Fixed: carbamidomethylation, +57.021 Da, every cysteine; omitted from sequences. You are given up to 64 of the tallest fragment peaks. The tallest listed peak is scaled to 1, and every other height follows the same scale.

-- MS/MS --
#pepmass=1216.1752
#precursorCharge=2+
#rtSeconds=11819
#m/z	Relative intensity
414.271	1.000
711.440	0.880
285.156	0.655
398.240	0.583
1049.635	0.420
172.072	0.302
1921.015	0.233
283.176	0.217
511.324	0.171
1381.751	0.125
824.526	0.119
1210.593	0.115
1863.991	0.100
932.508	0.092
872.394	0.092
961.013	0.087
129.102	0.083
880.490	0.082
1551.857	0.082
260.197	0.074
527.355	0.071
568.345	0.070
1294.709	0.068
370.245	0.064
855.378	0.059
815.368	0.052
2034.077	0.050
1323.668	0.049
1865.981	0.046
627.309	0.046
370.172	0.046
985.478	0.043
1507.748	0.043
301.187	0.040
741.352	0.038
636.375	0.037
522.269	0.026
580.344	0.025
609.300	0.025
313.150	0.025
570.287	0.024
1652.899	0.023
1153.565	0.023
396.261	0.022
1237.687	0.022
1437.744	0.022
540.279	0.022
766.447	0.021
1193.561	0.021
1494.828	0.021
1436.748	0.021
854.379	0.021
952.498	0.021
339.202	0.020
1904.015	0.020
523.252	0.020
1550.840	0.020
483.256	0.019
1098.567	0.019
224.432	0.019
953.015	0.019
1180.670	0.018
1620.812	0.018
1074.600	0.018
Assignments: 260.197 [y2] | 414.271 [y4] | 527.355 [y5] | 711.440 [y7] | 824.526 [y8] | 1049.635 [y11] | 1180.670 [y12] | 1237.687 [y13] | 1294.709 [y14] | 1381.751 [y15] | 1494.828 [y16] | 1551.857 [y17] | 1652.899 [y18] | 1863.991 [y20] | 932.508 [y20^2] | 1921.015 [y21] | 961.013 [y21^2] | 172.072 [b1] | 285.156 [b2] | 398.240 [b3] | 511.324 [b4] | 568.345 [b5] | 880.490 [b8] | 396.261 [y4-18] | 952.498 [y21-17^2] | 370.245 [a3] | 283.176 [internal-PGK] | 313.150 [internal-PNT] | 339.202 [internal-PGAL] | 370.172 [internal-GPNT] | 483.256 [internal-PNTGL] | 570.287 [internal-PNTGLS] | 580.344 [internal-PSLPGK]
Putative peptide: [Carbamyl]-QILLGPNTGLSGGMPGALPSLPGKI
Conf.: confident
Mods: carbamylation on the N-terminus | Calculated mass: 2430.3305 Da | Precursor error: +2.2 ppm | Intensity explained: 83% | Bonds covered: 18 of 24 | Protein match: Mitochondrial import receptor subunit TOM22 homolog (TOMM22, Q9NS69) | Protein positions: 118-142 | Species: Homo sapiens | Precursor neutral mass: 2430.336 Da | Order taken from the database: P6-N7, P15-A17, P19-S20, P22-G23, K24-I25

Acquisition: In terms of species, the sample is from Homo sapiens. The sample: material: cells; strain: 143B.TK- and its rho0 derivative (mixed); method: SILAC labelling, Q Exactive; silac mix: rho0 cells versus parental 143B.TK- cells. Note that fragmentation was by HCD.